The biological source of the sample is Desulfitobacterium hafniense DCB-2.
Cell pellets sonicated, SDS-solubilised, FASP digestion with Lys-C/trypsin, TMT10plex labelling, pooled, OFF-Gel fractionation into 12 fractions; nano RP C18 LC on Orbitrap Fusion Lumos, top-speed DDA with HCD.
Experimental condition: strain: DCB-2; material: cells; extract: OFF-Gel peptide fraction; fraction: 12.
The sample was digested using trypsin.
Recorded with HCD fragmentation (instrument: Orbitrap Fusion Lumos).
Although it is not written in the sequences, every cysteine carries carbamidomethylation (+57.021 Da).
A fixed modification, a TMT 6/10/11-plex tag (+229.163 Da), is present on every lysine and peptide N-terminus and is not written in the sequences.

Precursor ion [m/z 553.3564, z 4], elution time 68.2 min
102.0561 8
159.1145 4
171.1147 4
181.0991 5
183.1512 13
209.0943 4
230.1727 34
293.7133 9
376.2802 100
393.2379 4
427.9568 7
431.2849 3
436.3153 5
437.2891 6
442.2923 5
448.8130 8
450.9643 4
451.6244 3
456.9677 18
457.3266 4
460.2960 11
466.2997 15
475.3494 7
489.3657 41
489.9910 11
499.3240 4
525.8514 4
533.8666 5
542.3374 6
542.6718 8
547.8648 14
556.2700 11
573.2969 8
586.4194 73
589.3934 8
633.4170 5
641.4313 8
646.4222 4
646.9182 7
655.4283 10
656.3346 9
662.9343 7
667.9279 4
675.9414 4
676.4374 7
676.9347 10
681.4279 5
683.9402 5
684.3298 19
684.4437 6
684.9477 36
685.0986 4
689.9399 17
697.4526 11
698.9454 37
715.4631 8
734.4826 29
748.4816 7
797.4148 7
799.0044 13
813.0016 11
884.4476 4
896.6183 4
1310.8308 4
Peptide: KLGRPTPTSVEPIK - 99%
Elemental formula: C92[13C]12H179N22[15N]3O26; Precursor mass error: +9.0 ppm; Cleavages seen: 7 of 13; Protein: LUD domain-containing protein (Dhaf_3261, B8G1M7); Protein's organism: Desulfitobacterium hafniense; Observed mass: 2209.396 Da; Order not shown by the fragments: K1-R4, P5-T8
Fragment ions:
376.2802 y1
489.3657 y2
586.4194 y3
293.7133 y3++
715.4631 y4
457.3266 b4++
655.4283 b8++
437.2891 b8+++
698.9454 b9++
466.2997 b9+++
748.4816 b10++
499.3240 b10+++
813.0016 b11++
542.3374 b11+++
697.4526 y4-H2O
896.6183 b4-NH3
448.8130 b4-NH3++
547.8648 b6-NH3++
646.4222 b8-H2O++
646.9182 b8-NH3++
689.9399 b9-H2O++
171.1147 internal LG
102.0561 immonium E
230.1727 whole tag
542.6718 b11+++ iso1